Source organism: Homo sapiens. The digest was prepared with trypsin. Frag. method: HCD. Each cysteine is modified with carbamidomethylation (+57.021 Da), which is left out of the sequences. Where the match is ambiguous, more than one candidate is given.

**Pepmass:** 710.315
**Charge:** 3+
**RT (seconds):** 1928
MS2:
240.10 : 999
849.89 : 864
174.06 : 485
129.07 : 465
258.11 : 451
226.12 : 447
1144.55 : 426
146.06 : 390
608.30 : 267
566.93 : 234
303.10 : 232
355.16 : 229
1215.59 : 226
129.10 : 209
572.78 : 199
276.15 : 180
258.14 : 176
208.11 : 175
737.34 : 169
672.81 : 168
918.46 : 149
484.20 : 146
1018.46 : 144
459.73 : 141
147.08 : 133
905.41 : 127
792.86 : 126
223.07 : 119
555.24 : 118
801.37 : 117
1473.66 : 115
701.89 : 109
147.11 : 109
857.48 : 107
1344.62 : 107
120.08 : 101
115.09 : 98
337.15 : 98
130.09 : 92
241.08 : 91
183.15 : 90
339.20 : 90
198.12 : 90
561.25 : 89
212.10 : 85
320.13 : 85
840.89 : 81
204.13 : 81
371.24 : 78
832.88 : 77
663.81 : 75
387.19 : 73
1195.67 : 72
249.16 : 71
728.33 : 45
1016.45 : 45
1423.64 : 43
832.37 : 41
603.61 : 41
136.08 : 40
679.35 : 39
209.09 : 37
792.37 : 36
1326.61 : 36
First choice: [Acetyl]-MEQPQEEAPEVREEEEK - confident, 99%
Modified residues: acetylation on the N-terminus; Chemical formula: C87H137N23O37S; Calculated mass: 2127.9266 Da; Explained intensity: 75%; Backbone bonds with an ion: 11 of 16; Protein: Peroxisome proliferator-activated receptor delta (PPARD, Q03181); Position in protein: 1-17; Protein's organism: Homo sapiens
Fragment matches: 129.10 -> y1-H2O, 130.09 -> y1-NH3, 146.06 -> a1, 147.11 -> y1, 174.06 -> b1, 198.12 -> internal QP-CO, 226.12 -> internal QP, 240.10 -> internal EQ-H2O, 258.11 -> internal EQ, 258.14 -> y2-H2O, 276.15 -> y2, 303.10 -> b2, 337.15 -> internal EQP-H2O, 355.16 -> internal EQP, 387.19 -> y3-H2O, 459.73 -> y7(2+), 484.20 -> internal PQEE, 555.24 -> internal PQEEA, 566.93 -> y14(3+), 572.78 -> y9(2+), 608.30 -> y10(2+), 663.81 -> y11-H2O(2+), 672.81 -> y11(2+), 728.33 -> y12-H2O(2+), 737.34 -> y12(2+), 792.86 -> y13-NH3(2+), 801.37 -> y13(2+), 840.89 -> y14-H2O(2+), 849.89 -> y14(2+), 905.41 -> y15-NH3(2+), 918.46 -> y7, 1144.55 -> y9, 1215.59 -> y10, 1326.61 -> y11-H2O, 1344.62 -> y11, 1473.66 -> y12